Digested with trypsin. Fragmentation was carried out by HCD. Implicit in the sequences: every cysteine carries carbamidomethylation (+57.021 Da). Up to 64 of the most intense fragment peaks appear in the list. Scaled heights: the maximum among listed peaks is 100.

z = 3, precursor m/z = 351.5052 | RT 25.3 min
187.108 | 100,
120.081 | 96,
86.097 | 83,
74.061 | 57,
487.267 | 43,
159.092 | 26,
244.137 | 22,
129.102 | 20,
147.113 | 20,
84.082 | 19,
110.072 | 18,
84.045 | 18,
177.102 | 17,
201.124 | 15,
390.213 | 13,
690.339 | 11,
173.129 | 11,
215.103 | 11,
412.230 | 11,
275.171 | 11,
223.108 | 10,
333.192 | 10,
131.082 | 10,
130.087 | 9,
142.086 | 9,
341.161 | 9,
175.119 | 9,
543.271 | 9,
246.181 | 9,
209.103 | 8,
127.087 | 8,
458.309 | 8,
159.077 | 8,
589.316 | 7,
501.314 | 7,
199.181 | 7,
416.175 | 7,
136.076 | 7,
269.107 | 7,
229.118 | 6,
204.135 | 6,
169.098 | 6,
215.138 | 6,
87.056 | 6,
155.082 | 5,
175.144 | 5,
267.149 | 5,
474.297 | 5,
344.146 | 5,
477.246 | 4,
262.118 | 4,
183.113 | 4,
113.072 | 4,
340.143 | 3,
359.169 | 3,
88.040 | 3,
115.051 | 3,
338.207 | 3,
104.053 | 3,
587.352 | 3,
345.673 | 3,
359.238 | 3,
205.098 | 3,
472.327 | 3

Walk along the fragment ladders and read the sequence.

The precursor has m/z 351.5052 and charge 3+, which gives a neutral mass of 1051.494 Da.

Reading the y ions from the C-terminus, with water plus a proton (19.018) as the start:
y1 147.113: +128.095 = K
y2 204.135: +57.022 = G
y3 275.171: +71.036 = A
y4 412.230: +137.059 = H
y5 543.271: +131.041 = M
y6 690.339: +147.068 = F
Remaining mass between the last y ion and MH+: 362.16 = a stretch that the mass alone does not identify

Reading, N- to C-terminus: [gap 362.16]FMHAGK (unresolved stretches are given as masses).

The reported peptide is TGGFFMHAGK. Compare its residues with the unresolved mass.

The gap of 362.16 is TGGF, calculated 362.159.
Whole peptide: calculated 1051.491 Da, measured 1051.494.

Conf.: 99%
Labelled peaks: 187.108: y2-NH3+ | 120.081: immonium F | 74.061: y1++ | 129.102: y1-H2O+ | 147.113: y1+ | 84.082: immonium K-NH3 | 110.072: immonium H | 177.102: GF-CO internal | 690.339: y6+ | 412.230: y4+ | 275.171: y3+ | 131.082: a2+ | 130.087: y1-NH3+ | 543.271: y5+ | 209.103: HA internal | 159.077: b2+ | 416.175: FMH internal | 269.107: MH internal | 204.135: y2+ | 87.056: GG-CO internal | 262.118: GGF internal | 340.143: MHA internal | 115.051: GG internal | 104.053: immonium M | 345.673: y6++ | 205.098: GF internal